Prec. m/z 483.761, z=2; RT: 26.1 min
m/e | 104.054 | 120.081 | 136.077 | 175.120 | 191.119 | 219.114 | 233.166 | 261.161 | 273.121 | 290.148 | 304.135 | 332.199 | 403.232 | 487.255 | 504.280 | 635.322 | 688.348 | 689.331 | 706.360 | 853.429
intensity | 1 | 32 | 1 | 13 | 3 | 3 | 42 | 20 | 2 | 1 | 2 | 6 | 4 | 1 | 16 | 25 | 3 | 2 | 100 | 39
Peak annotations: y6 706.360 | a2 233.166 | y7 853.429 | imm F 120.081 | y5 635.322 | b2 261.161 | y4 504.280 | y1 175.120 | b3 332.199 | y3 403.232 | int(FA-28) 191.119 | int(FA) 219.114 | y6-18 688.348 | int(AMT) 304.135 | y2-17 273.121 | y6-17 689.331 | y2 290.148 | y4-17 487.255 | imm M 104.054
Ranking:
  IFAMTIDR - 99%
Modifications: none
Chemical formula: C43H71N11O12S
Stretches of unproven order: none

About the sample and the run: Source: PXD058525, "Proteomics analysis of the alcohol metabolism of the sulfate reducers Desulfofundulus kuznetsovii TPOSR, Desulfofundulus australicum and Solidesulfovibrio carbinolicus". Sample conditions: material: cells; genotype: wild type; treatment: electron donor: ethanol; dose: 20 mM; medium: sulfate basal medium with cobalt and vitamin B12; time: mid-exponential phase. Peptides were generated by digestion with trypsin. Fragmentation was carried out by HCD, with Orbitrap Exploris 480 as the instrument.